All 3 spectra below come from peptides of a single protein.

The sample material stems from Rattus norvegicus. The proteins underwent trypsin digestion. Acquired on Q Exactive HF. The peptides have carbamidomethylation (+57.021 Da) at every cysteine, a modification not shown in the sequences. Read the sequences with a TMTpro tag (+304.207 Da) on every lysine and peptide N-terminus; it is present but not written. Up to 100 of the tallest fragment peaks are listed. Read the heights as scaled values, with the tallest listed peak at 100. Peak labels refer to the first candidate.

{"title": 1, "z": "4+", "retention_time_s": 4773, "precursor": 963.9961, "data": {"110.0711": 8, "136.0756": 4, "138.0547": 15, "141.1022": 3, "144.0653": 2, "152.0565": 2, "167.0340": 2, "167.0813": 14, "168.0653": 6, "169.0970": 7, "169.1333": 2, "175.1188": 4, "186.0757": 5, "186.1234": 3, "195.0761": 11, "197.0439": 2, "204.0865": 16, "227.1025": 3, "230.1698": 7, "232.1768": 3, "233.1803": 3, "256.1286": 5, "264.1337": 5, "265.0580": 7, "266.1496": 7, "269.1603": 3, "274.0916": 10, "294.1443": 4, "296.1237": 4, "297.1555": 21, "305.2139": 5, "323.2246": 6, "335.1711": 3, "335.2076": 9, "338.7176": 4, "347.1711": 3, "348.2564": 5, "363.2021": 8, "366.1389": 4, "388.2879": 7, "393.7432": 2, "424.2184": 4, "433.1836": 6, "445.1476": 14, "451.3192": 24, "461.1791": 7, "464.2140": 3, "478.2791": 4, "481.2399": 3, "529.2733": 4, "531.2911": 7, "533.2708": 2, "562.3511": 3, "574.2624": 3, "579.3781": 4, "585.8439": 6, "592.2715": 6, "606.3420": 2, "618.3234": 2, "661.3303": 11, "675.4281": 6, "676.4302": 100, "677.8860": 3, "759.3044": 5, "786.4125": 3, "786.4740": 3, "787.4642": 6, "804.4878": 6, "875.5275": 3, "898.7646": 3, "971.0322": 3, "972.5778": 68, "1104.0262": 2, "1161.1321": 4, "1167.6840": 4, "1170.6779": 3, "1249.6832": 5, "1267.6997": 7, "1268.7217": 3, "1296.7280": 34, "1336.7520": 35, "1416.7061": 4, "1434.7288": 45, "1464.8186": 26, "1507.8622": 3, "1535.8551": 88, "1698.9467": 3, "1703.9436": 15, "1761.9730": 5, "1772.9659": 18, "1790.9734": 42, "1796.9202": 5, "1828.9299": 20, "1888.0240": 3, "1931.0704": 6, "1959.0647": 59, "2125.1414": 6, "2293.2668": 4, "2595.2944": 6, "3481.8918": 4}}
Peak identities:
| m/z | ion |
|---|---|
| 451.32 | y1 +K |
| 579.38 | y2 +Q |
| 676.43 | y3 +P |
| 338.72 | y3(2+) |
| 804.49 | y4 +Q |
| 875.53 | y5 +A |
| 972.58 | y6 +P |
| 1170.68 | y8 +PT |
| 585.84 | y8(2+) |
| 1434.73 | y10 +PS[+79.9663] |
| 606.34 | b3 +TAE |
| 1167.68 | b5 +EK |
| 1296.73 | b6 +E |
| 1464.82 | b8 +PA |
| 1535.86 | b9 +A |
| 1703.94 | b11 +PA |
| 1790.97 | b12 +S |
| 1888.02 | b13 +P |
| 1959.06 | b14 +A |
| 562.35 | y2-NH3 |
| 786.47 | y4-H2O |
| 787.46 | y4-NH3 |
| 478.28 | y6-NH3(2+) |
| 1336.75 | y10-H3PO4 |
| 1416.71 | y10-H2O |
| 1796.92 | y14-H3PO4 |
| 1772.97 | b12-H2O |
| 971.03 | b14-H2O(2+) |
| 2125.14 | b16-H3PO4 |
| 1161.13 | b18-H3PO4(2+) |
| 1507.86 | a9 |
| 1931.07 | a14 |
| 141.10 | int(PA-CO) |
| 169.10 | int(PA) |
| 227.10 | int(EP) |
| 256.13 | int(PAS) |
| 265.06 | int(PS[+79.9663]) |
| 266.15 | int(PAP) |
| 297.16 | int(PAQ) |
| 424.22 | int(PASPA) |
| 461.18 | int(PS[+79.9663]PV) |
| 305.21 | intact tag |
First choice: TAEEKEPAAPASPAPS[+79.9663]PVPS[+79.9663]PTPAQPQK, very high

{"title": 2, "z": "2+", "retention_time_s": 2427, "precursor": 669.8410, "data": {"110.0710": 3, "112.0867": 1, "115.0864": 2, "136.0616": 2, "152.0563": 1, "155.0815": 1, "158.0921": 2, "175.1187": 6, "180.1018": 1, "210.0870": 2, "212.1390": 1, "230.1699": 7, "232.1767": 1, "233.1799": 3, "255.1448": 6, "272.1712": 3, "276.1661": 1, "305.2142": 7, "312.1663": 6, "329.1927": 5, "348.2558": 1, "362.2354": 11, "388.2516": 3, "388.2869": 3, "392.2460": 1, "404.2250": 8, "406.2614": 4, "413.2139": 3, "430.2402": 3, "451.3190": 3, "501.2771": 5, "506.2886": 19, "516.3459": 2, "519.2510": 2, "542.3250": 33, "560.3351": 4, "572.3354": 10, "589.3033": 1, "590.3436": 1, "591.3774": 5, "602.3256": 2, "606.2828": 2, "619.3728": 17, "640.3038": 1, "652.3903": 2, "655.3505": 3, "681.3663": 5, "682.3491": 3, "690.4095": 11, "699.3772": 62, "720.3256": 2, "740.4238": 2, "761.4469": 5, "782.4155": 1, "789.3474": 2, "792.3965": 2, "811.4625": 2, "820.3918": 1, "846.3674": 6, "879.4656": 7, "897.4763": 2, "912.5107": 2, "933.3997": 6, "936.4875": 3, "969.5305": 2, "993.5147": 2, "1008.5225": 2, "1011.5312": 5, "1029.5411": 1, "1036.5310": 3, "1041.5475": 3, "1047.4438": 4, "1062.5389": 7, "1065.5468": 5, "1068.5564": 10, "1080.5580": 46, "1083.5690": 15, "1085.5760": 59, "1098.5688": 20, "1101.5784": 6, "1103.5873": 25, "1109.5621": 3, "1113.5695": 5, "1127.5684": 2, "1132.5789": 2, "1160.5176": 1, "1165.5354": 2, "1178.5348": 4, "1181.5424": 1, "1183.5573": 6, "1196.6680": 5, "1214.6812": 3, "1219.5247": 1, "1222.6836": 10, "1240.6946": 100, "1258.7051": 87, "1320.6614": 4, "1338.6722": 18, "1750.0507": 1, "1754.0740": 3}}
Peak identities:
| m/z | ion |
|---|---|
| 175.12 | y1 +R |
| 272.17 | y2 +P |
| 329.19 | y3 +G |
| 430.24 | y4 +T |
| 501.28 | y5 +A |
| 602.33 | y6 +T |
| 699.38 | y7 +P |
| 362.24 | b1 +G |
| 640.30 | b3 +PT[+79.9663] |
| 158.09 | y1-NH3 |
| 255.14 | y2-NH3 |
| 312.17 | y3-NH3 |
| 413.21 | y4-NH3 |
| 681.37 | y7-H2O |
| 682.35 | y7-NH3 |
| 782.42 | y8-H3PO4 |
| 879.47 | y9-H3PO4 |
| 542.33 | b3-H3PO4 |
| 740.42 | b5-H3PO4 |
| 820.39 | b5-H2O |
| 811.46 | b6-H3PO4 |
| 912.51 | b7-H3PO4 |
| 969.53 | b8-H3PO4 |
| 1338.67 | parent |
| 112.09 | immonium R-NH3 |
| 305.21 | intact tag |
First choice: GPT[+79.9663]PTATGPR, very high

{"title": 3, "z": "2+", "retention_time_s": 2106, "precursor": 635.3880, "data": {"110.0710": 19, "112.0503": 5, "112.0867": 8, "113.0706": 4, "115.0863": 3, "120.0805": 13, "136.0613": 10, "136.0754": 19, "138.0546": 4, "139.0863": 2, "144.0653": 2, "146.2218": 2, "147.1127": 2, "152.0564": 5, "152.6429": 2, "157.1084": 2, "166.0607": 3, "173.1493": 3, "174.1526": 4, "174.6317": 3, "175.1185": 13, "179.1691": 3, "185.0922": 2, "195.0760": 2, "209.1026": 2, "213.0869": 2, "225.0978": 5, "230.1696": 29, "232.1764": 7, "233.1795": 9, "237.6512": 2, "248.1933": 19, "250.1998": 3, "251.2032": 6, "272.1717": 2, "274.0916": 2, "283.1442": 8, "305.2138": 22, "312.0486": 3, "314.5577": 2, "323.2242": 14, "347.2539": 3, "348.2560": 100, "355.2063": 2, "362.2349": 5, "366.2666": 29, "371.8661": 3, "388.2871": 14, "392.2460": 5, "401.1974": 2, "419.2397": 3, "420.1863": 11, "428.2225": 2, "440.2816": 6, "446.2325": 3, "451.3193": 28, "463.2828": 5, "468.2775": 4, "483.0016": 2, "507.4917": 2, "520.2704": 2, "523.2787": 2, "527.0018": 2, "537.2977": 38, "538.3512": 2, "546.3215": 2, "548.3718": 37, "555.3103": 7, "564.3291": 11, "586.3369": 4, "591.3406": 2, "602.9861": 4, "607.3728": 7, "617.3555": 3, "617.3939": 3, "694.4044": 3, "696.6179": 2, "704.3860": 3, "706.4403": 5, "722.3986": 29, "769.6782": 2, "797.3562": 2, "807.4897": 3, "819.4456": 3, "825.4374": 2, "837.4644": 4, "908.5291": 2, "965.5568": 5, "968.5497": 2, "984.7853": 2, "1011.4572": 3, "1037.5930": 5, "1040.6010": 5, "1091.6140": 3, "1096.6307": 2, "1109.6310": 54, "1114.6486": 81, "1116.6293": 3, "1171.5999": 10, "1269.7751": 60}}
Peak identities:
| m/z | ion |
|---|---|
| 451.32 | y1 +K |
| 548.37 | y2 +P |
| 706.44 | y4 +AS |
| 807.49 | y5 +T |
| 908.53 | y6 +T |
| 362.23 | b1 +G |
| 463.28 | b2 +T |
| 564.33 | b3 +T |
| 722.40 | b5 +AS |
| 819.45 | b6 +P |
| 617.39 | y3-H2O |
| 546.32 | b3-H2O |
| 617.36 | b4-H2O |
| 704.39 | b5-H2O |
| 694.40 | a5 |
| 305.21 | intact tag |
First choice: GTTASPK, high

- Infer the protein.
  MAP7 domain-containing protein 1 (Map7d1, A0A8I5ZM56).

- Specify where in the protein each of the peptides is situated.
  GPTPTATGPR (97-106), GTTASPK (499-505), TAEEKEPAAPASPAPSPVPSPTPAQPQK (533-560).

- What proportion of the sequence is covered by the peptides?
  Out of 849 residues, 45; that is 5%.